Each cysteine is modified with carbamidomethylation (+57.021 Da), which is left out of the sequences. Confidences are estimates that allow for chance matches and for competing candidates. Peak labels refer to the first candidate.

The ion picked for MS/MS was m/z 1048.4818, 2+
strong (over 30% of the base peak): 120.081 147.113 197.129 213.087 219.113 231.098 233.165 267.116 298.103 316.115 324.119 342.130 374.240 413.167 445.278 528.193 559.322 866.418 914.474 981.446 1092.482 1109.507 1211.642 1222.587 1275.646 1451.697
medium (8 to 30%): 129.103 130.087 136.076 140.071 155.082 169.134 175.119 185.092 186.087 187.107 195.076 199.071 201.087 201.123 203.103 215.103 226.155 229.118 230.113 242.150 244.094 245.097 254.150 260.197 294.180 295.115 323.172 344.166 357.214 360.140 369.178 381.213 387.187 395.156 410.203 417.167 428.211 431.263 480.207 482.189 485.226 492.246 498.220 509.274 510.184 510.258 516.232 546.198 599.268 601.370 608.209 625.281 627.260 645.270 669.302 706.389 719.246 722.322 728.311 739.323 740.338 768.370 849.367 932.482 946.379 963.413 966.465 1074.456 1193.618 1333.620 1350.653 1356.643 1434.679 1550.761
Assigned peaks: 147.113: y1, 260.197: y2, 374.240: y3, 445.278: y4, 559.322: y5, 706.389: y6, 866.418: y7, 981.446: y8, 1109.507: y9, 1222.587: y10, 1350.653: y11, 1451.697: y12, 1550.761: y13, 231.098: b2, 360.140: b3, 645.270: b6, 129.103: y1-H2O, 130.087: y1-NH3, 357.214: y3-NH3, 1092.482: y9-NH3, 1333.620: y11-NH3, 1434.679: y12-NH3, 213.087: b2-H2O, 342.130: b3-H2O, 413.167: b4-H2O, 528.193: b5-H2O, 627.260: b6-H2O, 728.311: b7-H2O, 203.103: a2, 186.087: int NA, 187.107: int DV-CO, 201.087: int EA, 201.123: int VT, 215.103: int DV, 230.113: int TQ, 242.150: int QL, 244.094: int QD, 298.103: int EAD-H2O, 316.115: int EAD, 387.187: int ADVT, 417.167: int TEAD, 120.081: imm. F
Plausible peptides: {"ETEADVTQLQDCFNANLK": "confident"}
Molecular formula: C87H138N24O34S
Theoretical neutral mass: 2094.9528 Da
Precursor error: -1.8 ppm
Matched intensity: 54%
Backbone bonds with an ion: 15 of 17
Precursor neutral mass: 2094.949 Da

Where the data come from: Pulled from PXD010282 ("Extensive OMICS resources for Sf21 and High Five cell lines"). Species in the dataset: Spodoptera frugiperda and Trichoplusia ni. Sample details: strain: Sf21; material: cells; extract: tryptic peptides, high pH reversed-phase prefractionated; method: MaxQuant Andromeda peak list, HCD FTMS. The protein sample was treated with trypsin for digestion. Charge deconvolution was applied to those fragments whose charge was readable.